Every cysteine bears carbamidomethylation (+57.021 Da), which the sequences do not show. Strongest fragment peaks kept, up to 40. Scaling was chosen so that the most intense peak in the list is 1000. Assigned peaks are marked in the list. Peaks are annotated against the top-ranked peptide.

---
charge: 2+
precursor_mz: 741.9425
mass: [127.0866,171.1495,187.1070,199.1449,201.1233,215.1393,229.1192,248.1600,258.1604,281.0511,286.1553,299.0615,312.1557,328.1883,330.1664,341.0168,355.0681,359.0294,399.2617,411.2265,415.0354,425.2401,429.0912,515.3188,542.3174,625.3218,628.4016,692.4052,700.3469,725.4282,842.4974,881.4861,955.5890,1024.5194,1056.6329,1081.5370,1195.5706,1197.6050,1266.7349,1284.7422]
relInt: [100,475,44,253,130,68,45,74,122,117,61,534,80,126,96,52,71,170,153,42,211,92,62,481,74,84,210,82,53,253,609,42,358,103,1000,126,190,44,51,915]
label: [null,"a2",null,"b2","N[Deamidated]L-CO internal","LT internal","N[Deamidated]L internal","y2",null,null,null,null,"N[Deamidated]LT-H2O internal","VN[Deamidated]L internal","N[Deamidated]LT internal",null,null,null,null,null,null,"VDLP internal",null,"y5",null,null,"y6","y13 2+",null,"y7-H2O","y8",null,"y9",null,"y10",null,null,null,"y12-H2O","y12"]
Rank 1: VVN[Deamidated]LTLVDLPGITK [near certain]
Chemical formula: C68H119N15O21; Theoretical neutral mass: 1481.8705 Da; Precursor error: -0.0 ppm; Measured neutral mass: 1481.870 Da; Order not shown by the fragments: N3-L4, V7-D8, P10-I12, T13-K14

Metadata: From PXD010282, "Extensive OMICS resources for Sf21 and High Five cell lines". The study's record names Spodoptera frugiperda and Trichoplusia ni. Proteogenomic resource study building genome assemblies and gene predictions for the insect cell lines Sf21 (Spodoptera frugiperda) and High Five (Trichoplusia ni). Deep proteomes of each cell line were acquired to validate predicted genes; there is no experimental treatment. Sample details: strain: High Five; material: cells; extract: tryptic peptides, high pH reversed-phase prefractionated; method: MaxQuant Andromeda peak list, HCD FTMS. For digestion, trypsin was used. Fragments with a clear isotope pattern were recalculated as singly charged ions.